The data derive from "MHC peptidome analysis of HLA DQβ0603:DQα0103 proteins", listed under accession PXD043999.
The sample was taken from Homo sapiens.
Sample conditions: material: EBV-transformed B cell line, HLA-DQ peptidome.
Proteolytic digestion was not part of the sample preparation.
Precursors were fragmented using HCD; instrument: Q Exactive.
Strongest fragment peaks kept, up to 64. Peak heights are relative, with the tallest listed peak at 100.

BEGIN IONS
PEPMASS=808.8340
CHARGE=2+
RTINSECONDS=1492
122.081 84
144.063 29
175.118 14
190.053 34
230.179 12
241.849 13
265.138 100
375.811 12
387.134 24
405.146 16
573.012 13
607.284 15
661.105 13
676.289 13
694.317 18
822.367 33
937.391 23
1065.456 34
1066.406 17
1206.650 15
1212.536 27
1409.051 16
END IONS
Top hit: [Acetyl]-M[Oxidation]NTFQDQSGSSSNR
Probability correct: 99%
Mods: acetylation on the N-terminus and oxidation on M1
Calculated mass: 1615.6533 Da
Precursor mass error: +0.1 ppm
Bond coverage: 8 of 13
From protein: Nuclear receptor coactivator 4 (NCOA4, Q13772)
Species: Homo sapiens
Neutral mass: 1615.653 Da
Fragment assignments: 175.12 = y1; 190.05 = b1; 387.13 = b3-H2O; 405.15 = b3; 607.28 = y6; 676.29 = y7-H2O; 694.32 = y7; 822.37 = y8; 937.39 = y9; 1065.46 = y10; 1212.54 = y11